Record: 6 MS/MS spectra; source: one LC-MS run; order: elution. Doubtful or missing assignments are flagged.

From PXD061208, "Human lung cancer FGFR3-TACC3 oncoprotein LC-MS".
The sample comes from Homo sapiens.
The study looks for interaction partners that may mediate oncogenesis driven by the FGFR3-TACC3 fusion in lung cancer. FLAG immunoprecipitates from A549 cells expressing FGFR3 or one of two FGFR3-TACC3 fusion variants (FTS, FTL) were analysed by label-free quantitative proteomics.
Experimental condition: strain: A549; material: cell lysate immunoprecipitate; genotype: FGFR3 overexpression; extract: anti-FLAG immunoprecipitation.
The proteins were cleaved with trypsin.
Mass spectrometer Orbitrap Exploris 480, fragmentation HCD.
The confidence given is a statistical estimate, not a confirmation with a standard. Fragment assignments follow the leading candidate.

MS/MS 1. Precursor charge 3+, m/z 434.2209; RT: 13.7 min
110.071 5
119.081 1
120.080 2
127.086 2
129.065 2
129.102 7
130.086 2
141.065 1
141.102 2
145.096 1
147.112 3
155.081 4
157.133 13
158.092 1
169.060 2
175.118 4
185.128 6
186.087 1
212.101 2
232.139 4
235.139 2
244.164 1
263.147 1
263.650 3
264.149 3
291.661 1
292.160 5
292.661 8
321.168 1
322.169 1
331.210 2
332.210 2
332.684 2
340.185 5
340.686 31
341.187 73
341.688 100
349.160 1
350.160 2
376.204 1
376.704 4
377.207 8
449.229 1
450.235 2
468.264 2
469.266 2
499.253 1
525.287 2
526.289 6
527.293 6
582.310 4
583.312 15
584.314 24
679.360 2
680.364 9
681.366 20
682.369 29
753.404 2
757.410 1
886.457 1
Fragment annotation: nothing assigned
Interpretation: no peptide assigned

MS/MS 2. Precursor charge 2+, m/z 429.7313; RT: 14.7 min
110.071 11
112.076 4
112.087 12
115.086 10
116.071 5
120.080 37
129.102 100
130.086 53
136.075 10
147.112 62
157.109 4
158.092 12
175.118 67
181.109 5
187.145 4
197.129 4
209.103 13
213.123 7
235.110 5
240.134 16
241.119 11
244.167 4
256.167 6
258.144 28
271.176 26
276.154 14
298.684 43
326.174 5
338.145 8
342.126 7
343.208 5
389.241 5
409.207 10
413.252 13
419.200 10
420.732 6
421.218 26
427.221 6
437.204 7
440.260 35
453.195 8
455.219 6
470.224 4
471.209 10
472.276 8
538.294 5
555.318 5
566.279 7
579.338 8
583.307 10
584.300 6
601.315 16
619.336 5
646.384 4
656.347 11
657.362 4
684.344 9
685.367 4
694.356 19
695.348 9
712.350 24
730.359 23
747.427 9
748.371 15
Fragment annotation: nothing assigned
Interpretation: no confident match

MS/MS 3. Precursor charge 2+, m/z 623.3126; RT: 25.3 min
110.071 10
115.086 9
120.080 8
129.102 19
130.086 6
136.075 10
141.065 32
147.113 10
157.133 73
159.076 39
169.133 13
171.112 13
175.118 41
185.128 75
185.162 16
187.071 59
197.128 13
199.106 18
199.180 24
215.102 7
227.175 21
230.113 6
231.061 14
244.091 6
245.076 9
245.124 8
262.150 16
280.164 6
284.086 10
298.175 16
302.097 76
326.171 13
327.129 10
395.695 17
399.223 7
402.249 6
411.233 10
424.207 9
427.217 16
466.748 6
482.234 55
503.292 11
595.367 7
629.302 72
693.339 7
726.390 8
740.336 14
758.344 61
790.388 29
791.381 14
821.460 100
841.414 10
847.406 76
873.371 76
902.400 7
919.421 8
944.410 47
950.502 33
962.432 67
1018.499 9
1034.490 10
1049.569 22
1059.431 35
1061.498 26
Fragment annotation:
157.13	a2
175.12	y1
185.13	b2
395.70	y6^2
399.22	b4
402.25	y3
424.21	y7^2
503.29	y4
790.39	y6
847.41	y7
962.43	y8
1061.50	y9
Interpretation: ALVDGP[+15.9949]C[+71.0371]TQVR (about even)

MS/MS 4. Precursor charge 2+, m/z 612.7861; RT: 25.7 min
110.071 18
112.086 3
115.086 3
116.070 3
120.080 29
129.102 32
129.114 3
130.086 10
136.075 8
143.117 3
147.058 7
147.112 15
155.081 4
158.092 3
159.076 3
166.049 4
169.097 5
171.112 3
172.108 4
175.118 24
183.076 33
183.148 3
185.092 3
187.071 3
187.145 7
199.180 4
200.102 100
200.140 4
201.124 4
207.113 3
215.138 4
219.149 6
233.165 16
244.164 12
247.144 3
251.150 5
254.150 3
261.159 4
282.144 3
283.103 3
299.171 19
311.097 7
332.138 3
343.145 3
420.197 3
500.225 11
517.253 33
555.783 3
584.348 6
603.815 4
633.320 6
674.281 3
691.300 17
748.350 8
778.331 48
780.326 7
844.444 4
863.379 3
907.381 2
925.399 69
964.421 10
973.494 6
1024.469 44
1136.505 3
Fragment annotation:
112.09	Imm-R-NH3
120.08	Imm-F
129.11	Imm-R
158.09	y1-NH3
169.10	internal PA
172.11	a2
175.12	y1
183.08	b2-NH3
200.10	b2
219.15	internal VF-CO
247.14	internal VF
282.14	b3-NH3
299.17	b3
332.14	y2-NH3
343.15	internal C[+71.0371]PA
420.20	y3
500.23	y4-NH3
517.25	y4
691.30	y5
778.33	y6
907.38	y7-H2O
925.40	y7
1024.47	y8
Interpretation: AQVFSC[+71.0371]PAC[+71.0371]R selected as M+1 (highly likely)

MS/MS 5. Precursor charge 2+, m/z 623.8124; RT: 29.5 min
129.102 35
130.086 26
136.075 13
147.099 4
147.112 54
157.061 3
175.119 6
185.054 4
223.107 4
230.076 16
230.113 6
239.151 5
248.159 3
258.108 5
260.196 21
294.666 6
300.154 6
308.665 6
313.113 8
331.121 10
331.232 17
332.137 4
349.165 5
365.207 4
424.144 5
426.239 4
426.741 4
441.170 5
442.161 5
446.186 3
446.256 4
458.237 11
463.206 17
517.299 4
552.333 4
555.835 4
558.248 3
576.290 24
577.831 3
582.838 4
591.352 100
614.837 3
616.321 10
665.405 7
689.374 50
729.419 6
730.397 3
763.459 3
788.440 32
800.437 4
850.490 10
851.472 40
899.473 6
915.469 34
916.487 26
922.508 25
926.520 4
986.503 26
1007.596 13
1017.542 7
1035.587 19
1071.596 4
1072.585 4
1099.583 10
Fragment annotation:
175.12	y1
230.08	b2
313.11	b3-H2O
331.12	b3
332.14	y2-NH3
349.17	y2
441.17	b4-H2O
442.16	b4-NH3
446.19	y3-NH3
463.21	y3
558.25	b5
576.29	y4
689.37	y5
788.44	y6
899.47	y7-NH3
916.49	y7
1017.54	y8
Interpretation: NN[+0.9840]TQVLINC[+71.0371]R (about even) or N[+0.9840]NTQVLINC[+71.0371]R (less likely)
Positional isomers that this scan does not fully resolve.
Organism: Homo sapiens

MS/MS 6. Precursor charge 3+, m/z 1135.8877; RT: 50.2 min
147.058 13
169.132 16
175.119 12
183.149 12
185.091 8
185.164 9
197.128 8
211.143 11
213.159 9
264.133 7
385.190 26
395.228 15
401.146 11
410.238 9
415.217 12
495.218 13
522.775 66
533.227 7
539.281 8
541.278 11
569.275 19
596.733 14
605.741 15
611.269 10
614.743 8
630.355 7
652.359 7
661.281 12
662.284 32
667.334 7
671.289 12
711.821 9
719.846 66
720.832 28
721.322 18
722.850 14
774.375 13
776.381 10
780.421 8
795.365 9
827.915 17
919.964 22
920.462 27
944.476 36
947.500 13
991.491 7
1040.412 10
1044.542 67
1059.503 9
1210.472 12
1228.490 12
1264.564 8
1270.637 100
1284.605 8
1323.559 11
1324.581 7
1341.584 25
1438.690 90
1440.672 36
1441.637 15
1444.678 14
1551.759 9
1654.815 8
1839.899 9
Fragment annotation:
175.12	y1
385.19	internal PLC[+71.0371]
395.23	internal PSPL
401.15	internal C[+71.0371]PE
410.24	b5
522.78	y10^2
539.28	internal PLAQE
569.28	internal PSPLC[+71.0371]
630.36	y6
652.36	internal PLAQEL
667.33	b7
722.85	y13^2
776.38	y7-NH3
780.42	b8
827.92	y15^2
919.96	y17^2
920.46	y17^2 M+1
947.50	y9
1044.54	y10
1270.64	y12
1444.68	y13
1654.82	y15
Interpretation: GAPLAQELC[+71.0371]SESIPVPSPLC[+71.0371]PEPPGYTGPVTR selected as M+1 (more likely than not) or GAPLAQ[+0.9840]ELC[+71.0371]SESIPVPSPLC[+71.0371]PEPPGYTGPVTR (less likely)
The 1 Da shift has two readings: isotope or deamidation.
Organism: Homo sapiens